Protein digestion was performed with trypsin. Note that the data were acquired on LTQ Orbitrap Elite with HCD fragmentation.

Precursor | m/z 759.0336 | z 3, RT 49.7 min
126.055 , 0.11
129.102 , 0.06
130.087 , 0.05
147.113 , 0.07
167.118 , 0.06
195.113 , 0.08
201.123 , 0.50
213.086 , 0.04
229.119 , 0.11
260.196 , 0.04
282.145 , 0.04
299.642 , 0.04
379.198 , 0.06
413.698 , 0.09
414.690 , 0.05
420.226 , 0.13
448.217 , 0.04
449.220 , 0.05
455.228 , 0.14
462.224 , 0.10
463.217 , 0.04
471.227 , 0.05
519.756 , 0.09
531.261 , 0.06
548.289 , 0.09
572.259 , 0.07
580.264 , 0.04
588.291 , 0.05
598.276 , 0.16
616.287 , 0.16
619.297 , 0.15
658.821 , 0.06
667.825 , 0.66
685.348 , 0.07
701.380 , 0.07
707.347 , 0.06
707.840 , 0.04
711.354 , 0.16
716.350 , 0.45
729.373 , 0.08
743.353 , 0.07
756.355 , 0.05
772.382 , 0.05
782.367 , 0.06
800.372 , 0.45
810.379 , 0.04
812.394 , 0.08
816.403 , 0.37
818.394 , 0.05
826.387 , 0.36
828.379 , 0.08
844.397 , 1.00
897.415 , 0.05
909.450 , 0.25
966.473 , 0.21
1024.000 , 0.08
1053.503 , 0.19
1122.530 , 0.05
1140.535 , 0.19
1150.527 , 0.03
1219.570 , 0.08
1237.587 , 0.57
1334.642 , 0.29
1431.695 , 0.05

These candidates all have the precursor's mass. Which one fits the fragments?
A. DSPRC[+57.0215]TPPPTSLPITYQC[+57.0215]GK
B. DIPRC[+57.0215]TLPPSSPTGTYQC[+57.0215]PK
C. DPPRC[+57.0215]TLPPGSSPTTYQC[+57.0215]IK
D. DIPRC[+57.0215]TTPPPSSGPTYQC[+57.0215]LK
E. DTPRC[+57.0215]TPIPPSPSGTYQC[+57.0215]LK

D, that is, DIPRC[+57.0215]TTPPPSSGPTYQC[+57.0215]LK. Looking at matched b and y ions, we get 2 for A, 5 for B, 7 for C, 24 for D and 16 for E.

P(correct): 99%
Matched peaks: 129.10 is y1-H2O, 130.09 is y1-NH3, 147.11 is y1, 167.12 is int. PP-CO, 195.11 is int. PP, 201.12 is a2, 229.12 is b2, 260.20 is y2, 282.15 is int. PPS, 379.20 is int. PPPS, 413.70 is b7-H2O++, 420.23 is y3, 455.23 is y7++, 462.22 is b8-H2O++, 471.23 is b8++, 519.76 is b9++, 531.26 is y4-NH3, 548.29 is y4, 616.29 is int. PRC[+57.0215]TT, 619.30 is y11++, 658.82 is y12-H2O++, 667.83 is y12++, 707.35 is y13-H2O++, 707.84 is y13-NH3++, 711.35 is y5, 716.35 is y13++, 743.35 is b6, 812.39 is y6, 816.40 is a7, 826.39 is b7-H2O, 844.40 is b7, 897.42 is y16++, 909.45 is y7, 966.47 is y8, 1024.00 is y18++, 1053.50 is y9, 1122.53 is y10-H2O, 1140.54 is y10, 1219.57 is y11-H2O, 1237.59 is y11, 1334.64 is y12, 1431.70 is y13